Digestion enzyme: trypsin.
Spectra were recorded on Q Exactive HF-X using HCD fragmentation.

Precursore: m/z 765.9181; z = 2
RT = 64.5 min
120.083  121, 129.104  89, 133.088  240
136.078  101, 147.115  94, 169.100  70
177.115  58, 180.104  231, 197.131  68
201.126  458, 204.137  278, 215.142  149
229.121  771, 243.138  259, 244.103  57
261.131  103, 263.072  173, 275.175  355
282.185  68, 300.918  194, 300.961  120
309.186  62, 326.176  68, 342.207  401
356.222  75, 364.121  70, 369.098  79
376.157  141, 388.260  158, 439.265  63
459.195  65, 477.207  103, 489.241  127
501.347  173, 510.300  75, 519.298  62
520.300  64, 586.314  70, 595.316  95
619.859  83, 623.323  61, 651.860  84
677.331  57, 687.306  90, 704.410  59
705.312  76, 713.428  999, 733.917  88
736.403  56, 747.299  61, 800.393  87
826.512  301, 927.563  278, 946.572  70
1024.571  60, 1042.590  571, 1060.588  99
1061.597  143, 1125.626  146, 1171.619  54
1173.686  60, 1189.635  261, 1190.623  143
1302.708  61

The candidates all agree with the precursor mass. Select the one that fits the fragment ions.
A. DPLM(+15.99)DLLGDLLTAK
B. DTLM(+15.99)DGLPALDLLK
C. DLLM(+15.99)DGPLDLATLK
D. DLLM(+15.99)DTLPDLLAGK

Selected: D, DLLM(+15.99)DTLPDLLAGK. Tally of matched b and y ions: 2 for A, 2 for B, 10 for C and 16 for D.

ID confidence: 0.99
Explained peaks: 713.43 -> y7; 229.12 -> b2; 1042.59 -> y10; 201.13 -> a2; 342.21 -> b3; 275.18 -> y3; 826.51 -> y8; 927.56 -> y9; 204.14 -> y2; 1189.64 -> y11; 263.07 -> internal-M(+15.99)D; 501.35 -> y5; 388.26 -> y4; 215.14 -> internal-TL; 1125.63 -> y11-CH4SO; 376.16 -> internal-LM(+15.99)D; 489.24 -> b4; 261.13 -> internal-LM(+15.99); 477.21 -> internal-LM(+15.99)DT; 595.32 -> y11++; 147.12 -> y1; 687.31 -> b6-H2O; 129.10 -> y1-H2O; 733.92 -> precursor-CH4SO++; 800.39 -> b7-H2O; 651.86 -> y12++; 619.86 -> y12-CH4SO++; 510.30 -> internal-PDLLA; 364.12 -> internal-M(+15.99)DT; 586.31 -> y11-H2O++; 197.13 -> internal-TL-H2O; 326.18 -> internal-LPD; 1302.71 -> y12; 1024.57 -> y10-H2O; 1171.62 -> y11-H2O